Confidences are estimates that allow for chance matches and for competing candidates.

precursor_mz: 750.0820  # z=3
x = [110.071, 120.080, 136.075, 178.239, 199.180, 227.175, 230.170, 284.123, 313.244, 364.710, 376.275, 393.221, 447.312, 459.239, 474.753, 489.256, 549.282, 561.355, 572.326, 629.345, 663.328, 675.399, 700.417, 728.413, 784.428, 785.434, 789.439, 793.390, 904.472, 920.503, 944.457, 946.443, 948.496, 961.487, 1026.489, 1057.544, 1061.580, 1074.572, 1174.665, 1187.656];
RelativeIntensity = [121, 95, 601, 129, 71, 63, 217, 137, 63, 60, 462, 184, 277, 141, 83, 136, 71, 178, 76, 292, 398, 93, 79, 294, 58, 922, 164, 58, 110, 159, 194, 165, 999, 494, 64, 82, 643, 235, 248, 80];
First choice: (+229.16)-NDLGVGYLLIGDNNNAK(+229.16)
Certainty: 0.99
Competing matches: n/a
Calculated mass: 2247.2265 Da
Mass error: -1.0 ppm
Matched intensity: 80%
Bonds covered: 15 of 16
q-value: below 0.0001
Protein match: Aspartate beta-hydroxylase (ASPH, A0ABI7WJA8)
Location: 478-494
Taxon: Felis catus
Observed mass: 2247.224 Da
Ion assignments: 376.275 (y(1)), 447.312 (y(2)), 561.355 (y(3)), 675.399 (y(4)), 789.439 (y(5)), 904.472 (y(6)), 961.487 (y(7)), 1074.572 (y(8)), 1187.656 (y(9)), 459.239 (b(2)), 572.326 (b(3)), 629.345 (b(4)), 728.413 (b(5)), 785.434 (b(6)), 948.496 (b(7)), 1061.580 (b(8)), 1174.665 (b(9)), 944.457 (y(7)-NH3), 1057.544 (y(8)-NH3), 700.417 (a(5)), 920.503 (a(7)), 199.180 (LL-CO internal), 227.175 (LL internal), 136.075 (immonium Y), 230.170 (tag ion)
Likely co-fragmented peptide: (+229.16)-DGFNPADVEAGLYGSHLHVWDWQR (4+), giving 489.256 (y(3)), 549.282 (b(3)), 663.328 (b(4)), 946.443 (b(7)), 1026.489 (y(7))

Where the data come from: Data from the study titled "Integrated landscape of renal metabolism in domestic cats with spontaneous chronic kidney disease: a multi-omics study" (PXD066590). Sample: Felis catus. Recorded for this sample: material: kidney cortex. Protease: trypsin. Tandem mass spectra were obtained on Orbitrap Fusion Lumos.